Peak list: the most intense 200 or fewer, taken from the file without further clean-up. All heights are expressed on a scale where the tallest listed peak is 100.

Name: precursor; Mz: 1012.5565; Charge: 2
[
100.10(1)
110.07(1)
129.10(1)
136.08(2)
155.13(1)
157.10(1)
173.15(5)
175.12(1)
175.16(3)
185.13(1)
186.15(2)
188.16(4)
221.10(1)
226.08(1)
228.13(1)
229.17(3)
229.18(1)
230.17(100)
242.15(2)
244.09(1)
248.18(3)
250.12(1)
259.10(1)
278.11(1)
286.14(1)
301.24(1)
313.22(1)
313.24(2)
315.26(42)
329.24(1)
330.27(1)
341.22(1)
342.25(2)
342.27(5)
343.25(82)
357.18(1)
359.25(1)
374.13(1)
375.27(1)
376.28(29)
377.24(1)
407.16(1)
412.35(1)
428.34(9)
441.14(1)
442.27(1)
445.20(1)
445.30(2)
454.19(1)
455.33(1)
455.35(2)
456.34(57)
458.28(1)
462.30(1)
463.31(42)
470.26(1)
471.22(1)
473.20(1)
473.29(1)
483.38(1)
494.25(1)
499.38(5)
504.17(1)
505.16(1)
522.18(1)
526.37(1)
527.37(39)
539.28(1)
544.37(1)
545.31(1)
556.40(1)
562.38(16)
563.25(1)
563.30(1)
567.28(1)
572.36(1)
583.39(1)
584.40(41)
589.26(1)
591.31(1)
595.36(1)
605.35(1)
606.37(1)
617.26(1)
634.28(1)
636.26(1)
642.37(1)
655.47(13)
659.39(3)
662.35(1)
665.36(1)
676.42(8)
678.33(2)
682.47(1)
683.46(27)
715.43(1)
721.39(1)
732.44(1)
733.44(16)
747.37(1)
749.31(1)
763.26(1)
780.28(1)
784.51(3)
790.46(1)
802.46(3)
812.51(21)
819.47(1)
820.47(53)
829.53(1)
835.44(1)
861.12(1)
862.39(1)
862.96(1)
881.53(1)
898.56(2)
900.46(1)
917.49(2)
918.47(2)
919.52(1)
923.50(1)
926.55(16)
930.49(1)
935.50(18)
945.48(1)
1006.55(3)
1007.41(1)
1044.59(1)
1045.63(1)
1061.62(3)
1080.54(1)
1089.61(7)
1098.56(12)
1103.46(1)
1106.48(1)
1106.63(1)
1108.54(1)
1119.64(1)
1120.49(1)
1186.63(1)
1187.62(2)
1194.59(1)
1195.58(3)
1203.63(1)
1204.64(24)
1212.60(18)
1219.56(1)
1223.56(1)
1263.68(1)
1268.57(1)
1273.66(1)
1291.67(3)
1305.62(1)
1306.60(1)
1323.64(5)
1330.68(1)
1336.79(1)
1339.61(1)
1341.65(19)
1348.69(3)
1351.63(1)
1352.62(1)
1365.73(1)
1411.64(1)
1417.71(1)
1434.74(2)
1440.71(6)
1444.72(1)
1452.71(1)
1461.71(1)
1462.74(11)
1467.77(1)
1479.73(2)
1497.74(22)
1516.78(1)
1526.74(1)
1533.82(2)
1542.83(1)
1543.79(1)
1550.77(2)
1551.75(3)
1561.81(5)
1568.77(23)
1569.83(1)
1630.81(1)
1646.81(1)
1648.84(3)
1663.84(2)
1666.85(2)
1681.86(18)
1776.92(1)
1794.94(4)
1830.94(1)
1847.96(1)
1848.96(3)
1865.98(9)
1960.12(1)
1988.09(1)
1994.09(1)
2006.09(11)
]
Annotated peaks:
| m/z | ion |
|---|---|
| 376.28 | y1 |
| 463.31 | y2 |
| 562.38 | y3 |
| 676.42 | y4 |
| 733.44 | y5 |
| 820.47 | y6 |
| 935.50 | y7 |
| 1098.56 | y8 |
| 1212.60 | y9 |
| 1341.65 | y10 |
| 1440.71 | y11 |
| 1497.74 | y12 |
| 1568.77 | y13 |
| 1681.86 | y14 |
| 343.25 | b1 |
| 456.34 | b2 |
| 527.37 | b3 |
| 584.40 | b4 |
| 683.46 | b5 |
| 812.51 | b6 |
| 926.55 | b7 |
| 1089.61 | b8 |
| 1204.64 | b9 |
| 1291.67 | b10 |
| 1348.69 | b11 |
| 1462.74 | b12 |
| 1561.81 | b13 |
| 1648.84 | b14 |
| 359.25 | y1-NH3 |
| 445.30 | y2-H2O |
| 544.37 | y3-H2O |
| 659.39 | y4-NH3 |
| 715.43 | y5-H2O |
| 802.46 | y6-H2O |
| 917.49 | y7-H2O |
| 918.47 | y7-NH3 |
| 1080.54 | y8-H2O |
| 1194.59 | y9-H2O |
| 1195.58 | y9-NH3 |
| 1323.64 | y10-H2O |
| 1479.73 | y12-H2O |
| 1550.77 | y13-H2O |
| 1551.75 | y13-NH3 |
| 1663.84 | y14-H2O |
| 1186.63 | b9-H2O |
| 1187.62 | b9-NH3 |
| 1273.66 | b10-H2O |
| 1330.68 | b11-H2O |
| 1444.72 | b12-H2O |
| 1543.79 | b13-H2O |
| 1630.81 | b14-H2O |
| 315.26 | a1 |
| 428.34 | a2 |
| 499.38 | a3 |
| 556.40 | a4 |
| 655.47 | a5 |
| 784.51 | a6 |
| 898.56 | a7 |
| 1061.62 | a8 |
| 1263.68 | a10 |
| 1434.74 | a12 |
| 1533.82 | a13 |
| 129.10 | GV-CO internal |
| 157.10 | GV internal |
| 185.13 | IA internal |
| 226.08 | EN-H2O internal |
| 228.13 | AGV internal |
| 242.15 | IAG internal |
| 244.09 | EN internal |
| 250.12 | NY-CO internal |
| 259.10 | SGN internal |
| 278.11 | NY internal |
| 286.14 | GVE internal |
| 341.22 | IAGV internal |
| 357.18 | AGVE internal |
| 374.13 | DSGN internal |
| 407.16 | ENY internal |
| 522.18 | ENYD internal |
| 136.08 | imm. Y |
| 230.17 | tag ion |
Best match: [TMT6plex]-IIAGVENYDSGNVSK[TMT6plex] [0.99]
Intensity explained: 86%; Cleavages seen: 14 of 14; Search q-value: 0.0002; Measured neutral mass: 2023.098 Da; Order not shown by the fragments: none

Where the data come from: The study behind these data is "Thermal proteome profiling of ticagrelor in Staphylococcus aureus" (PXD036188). The origin of the sample is Staphylococcus aureus. Conditions of this sample: tmt mix: ticagrelor doses and temperatures (2D thermal proteome profiling). Proteolytic enzyme: trypsin. Source instrument: Q Exactive.